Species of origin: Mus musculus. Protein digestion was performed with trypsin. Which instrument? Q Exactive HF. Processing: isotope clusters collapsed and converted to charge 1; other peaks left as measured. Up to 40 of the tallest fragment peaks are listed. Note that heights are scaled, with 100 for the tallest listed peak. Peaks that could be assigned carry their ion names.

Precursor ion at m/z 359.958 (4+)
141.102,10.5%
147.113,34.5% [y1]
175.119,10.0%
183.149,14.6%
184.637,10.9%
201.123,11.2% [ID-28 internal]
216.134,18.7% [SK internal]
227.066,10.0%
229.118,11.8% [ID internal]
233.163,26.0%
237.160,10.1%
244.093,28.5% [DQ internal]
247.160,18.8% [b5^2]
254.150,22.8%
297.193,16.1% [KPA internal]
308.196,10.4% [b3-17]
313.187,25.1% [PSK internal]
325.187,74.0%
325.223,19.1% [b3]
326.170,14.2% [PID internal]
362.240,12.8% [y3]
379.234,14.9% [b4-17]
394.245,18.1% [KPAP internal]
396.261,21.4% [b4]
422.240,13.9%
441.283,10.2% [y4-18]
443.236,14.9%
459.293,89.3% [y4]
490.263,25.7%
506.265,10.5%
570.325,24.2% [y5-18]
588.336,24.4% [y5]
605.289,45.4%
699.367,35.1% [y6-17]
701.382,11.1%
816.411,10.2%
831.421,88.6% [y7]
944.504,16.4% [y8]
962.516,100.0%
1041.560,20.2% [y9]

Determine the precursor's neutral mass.
(m/z − 1.00728) × 4 = 1435.803 Da.

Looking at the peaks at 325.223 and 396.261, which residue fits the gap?
The spacing comes out at 71.038. That corresponds to alanine (A), residue mass 71.037.

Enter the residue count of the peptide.
A total of 13 residues.

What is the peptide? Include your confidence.
VKPAPIDQEPSKK
Est. probability: 0.99
Other possibilities: -

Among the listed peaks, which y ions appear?
y1, y3, y4, y5, y7, y8 and y9.

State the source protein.
Serine--tRNA ligase, cytoplasmic (Sars1, P26638), residues 471 to 483.

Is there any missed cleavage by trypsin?
1, located after K12.